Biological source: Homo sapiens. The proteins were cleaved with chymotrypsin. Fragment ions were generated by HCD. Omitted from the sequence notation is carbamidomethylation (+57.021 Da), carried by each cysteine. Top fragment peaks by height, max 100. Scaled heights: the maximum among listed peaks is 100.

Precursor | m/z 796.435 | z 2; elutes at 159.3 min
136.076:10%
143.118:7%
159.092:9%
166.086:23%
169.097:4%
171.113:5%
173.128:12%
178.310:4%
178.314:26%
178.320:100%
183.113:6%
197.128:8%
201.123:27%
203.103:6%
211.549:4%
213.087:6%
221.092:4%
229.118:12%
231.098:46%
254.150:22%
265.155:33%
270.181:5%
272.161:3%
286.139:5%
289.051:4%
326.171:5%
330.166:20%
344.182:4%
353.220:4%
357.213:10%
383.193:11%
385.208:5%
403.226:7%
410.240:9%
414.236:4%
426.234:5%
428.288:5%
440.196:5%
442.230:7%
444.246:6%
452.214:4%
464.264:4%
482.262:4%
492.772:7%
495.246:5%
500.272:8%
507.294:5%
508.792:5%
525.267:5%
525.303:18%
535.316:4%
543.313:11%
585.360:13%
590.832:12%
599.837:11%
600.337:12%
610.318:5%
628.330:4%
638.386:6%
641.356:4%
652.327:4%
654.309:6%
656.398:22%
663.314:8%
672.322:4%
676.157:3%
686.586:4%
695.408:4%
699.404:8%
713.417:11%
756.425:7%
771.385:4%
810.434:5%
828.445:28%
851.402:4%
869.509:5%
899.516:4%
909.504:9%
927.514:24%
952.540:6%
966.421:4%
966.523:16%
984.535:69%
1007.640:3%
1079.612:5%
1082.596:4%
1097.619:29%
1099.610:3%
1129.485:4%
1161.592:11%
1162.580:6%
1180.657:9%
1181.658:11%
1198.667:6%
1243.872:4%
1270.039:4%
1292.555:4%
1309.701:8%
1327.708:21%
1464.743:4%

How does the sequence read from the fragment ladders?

The precursor at m/z 796.435 with charge 2+ has a neutral mass of 1590.855 Da.

y series from the C-terminal end, starting value H2O + H+ (19.018):
y1 166.086: +147.068 = F
y2 265.155: +99.069 = V
y4 495.246: +230.091 = maybe E + T, or M + V; order not shown
Step from the last y ion to MH+: 1096.62 = a stretch that the mass alone does not identify

b ladder, read from the N-terminal end, beginning with a proton (1.007):
b2 229.118: +228.111 = maybe D + L/I, or E + V, or M + P; order not shown
b3 357.213: +128.095 = K
b4 444.246: +87.033 = S
b5 543.313: +99.067 = V
b6 656.398: +113.085 = L/I
b7 713.417: +57.019 = G
b8 828.445: +115.028 = D
b9 927.514: +99.069 = V
b10 984.535: +57.021 = G
b11 1097.619: +113.084 = L/I
b12 1198.667: +101.048 = T
b13 1327.708: +129.041 = E
How far from the last b ion to MH+ minus water? 246.14 = maybe F + V; order not shown

So far the sequence reads <gap 228.111>KSVLGDVGLTEVF, with masses in place of the unread parts. Any L could be I.

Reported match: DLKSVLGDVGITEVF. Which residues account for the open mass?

DL weighs 228.111, for the gap of 228.111.
Its calculated mass is 1590.850 Da, and the precursor gives 1590.855.

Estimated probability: 99%
Matched peaks: 166.09: y1 | 265.16: y2 | 495.25: y4 | 229.12: b2 | 357.21: b3 | 444.25: b4 | 543.31: b5 | 656.40: b6 | 713.42: b7 | 828.45: b8 | 927.51: b9 | 464.26: b9++ | 984.54: b10 | 492.77: b10++ | 1097.62: b11 | 1198.67: b12 | 599.84: b12++ | 1327.71: b13 | 426.23: b4-H2O | 525.30: b5-H2O | 638.39: b6-H2O | 695.41: b7-H2O | 810.43: b8-H2O | 909.50: b9-H2O | 966.52: b10-H2O | 1079.61: b11-H2O | 1180.66: b12-H2O | 590.83: b12-H2O++ | 1309.70: b13-H2O | 201.12: a2 | 899.52: a9 | 143.12: internal LG-CO | 171.11: internal LG | 203.10: internal TE-CO | 213.09: internal TE-H2O | 231.10: internal TE | 254.15: internal GIT-H2O | 270.18: internal VLG | 272.16: internal GIT | 286.14: internal LGD | 326.17: internal ITE-H2O | 330.17: internal TEV | 344.18: internal ITE | 385.21: internal VLGD | 428.29: internal LKSV | 600.34: b12++ isotope | 1181.66: b12-H2O isotope